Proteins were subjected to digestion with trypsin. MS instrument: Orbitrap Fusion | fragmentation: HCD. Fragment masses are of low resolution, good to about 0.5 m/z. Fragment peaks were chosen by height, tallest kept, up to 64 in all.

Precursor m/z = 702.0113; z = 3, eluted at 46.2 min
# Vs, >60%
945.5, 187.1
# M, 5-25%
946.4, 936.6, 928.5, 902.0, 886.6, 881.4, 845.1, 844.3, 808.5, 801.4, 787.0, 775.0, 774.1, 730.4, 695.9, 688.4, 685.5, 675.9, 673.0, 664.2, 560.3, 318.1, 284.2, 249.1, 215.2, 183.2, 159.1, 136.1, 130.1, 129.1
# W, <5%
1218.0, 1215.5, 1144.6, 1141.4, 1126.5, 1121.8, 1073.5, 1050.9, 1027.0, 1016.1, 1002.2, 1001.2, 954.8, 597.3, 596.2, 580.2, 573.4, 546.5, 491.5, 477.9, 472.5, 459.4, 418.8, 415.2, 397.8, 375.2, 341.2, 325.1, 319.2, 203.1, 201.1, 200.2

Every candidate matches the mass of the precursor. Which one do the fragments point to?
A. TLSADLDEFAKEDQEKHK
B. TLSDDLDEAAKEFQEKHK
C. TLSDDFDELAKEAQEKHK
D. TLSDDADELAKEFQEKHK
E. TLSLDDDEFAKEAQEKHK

Selected: B, TLSDDLDEAAKEFQEKHK. Matched b and y ions: 8 for A, 13 for B, 7 for C, 10 for D and 10 for E.

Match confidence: almost certain
Matched peaks: 945.5 is y7, 187.1 is a2, 215.2 is b2, 936.6 is y16-H2O++, 129.1 is y1-H2O, 946.4 is y7 isotope, 902.0 is y15++ or b16-H2O++, 284.2 is y2, 673.0 is y11++, 787.0 is y13++, 844.3 is y14++, 730.4 is y12++, 928.5 is y7-NH3, 1002.2 is y17++, 1144.6 is y9, 1073.5 is y8